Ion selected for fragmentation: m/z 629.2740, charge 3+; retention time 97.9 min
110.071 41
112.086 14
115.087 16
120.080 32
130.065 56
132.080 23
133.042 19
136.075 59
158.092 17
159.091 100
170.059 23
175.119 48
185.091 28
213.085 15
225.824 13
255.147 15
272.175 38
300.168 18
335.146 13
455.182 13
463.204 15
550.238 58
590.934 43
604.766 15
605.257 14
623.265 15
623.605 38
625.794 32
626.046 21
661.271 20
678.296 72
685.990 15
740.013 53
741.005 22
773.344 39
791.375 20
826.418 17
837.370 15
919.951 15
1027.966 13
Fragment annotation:
* 159.091 = immonium W
* 678.296 = y5
* 550.238 = y4
* 175.119 = y1
* 590.934 = y14³⁺
* 773.344 = y12²⁺
* 272.175 = WL-CO internal
* 623.605 = precursor-NH3³⁺
* 120.080 = immonium F
* 185.091 = a2
* 791.375 = y6
* 661.271 = y5-NH3
* 133.042 = immonium C(cam)
* 300.168 = WL internal
* 158.092 = y1-NH3
* 837.370 = y13²⁺
* 623.265 = precursor-H2O³⁺
* 463.204 = y3
* 213.085 = b2
* 112.086 = immonium R-NH3
* 335.146 = y2
Suggested sequence: DPQGFINDWLQSQC[+57.0215]R plus a sodium ion in place of a proton (+21.982 Da), site not determined
Match probability: 0.90
Organism: Homo sapiens

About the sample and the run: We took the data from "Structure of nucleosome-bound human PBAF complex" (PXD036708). Taxonomy: Homo sapiens. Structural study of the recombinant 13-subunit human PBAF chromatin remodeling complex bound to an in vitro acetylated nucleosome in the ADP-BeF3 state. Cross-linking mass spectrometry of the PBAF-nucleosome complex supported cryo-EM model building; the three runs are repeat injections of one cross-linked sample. Experimental condition: strain: Expi293F; material: purified recombinant PBAF complex bound to acetylated nucleosome; treatment: DSS cross-linking with ADP-BeF3. The proteins were cleaved with trypsin. The peptide ions were fragmented by HCD; the mass spectrometer was Q Exactive.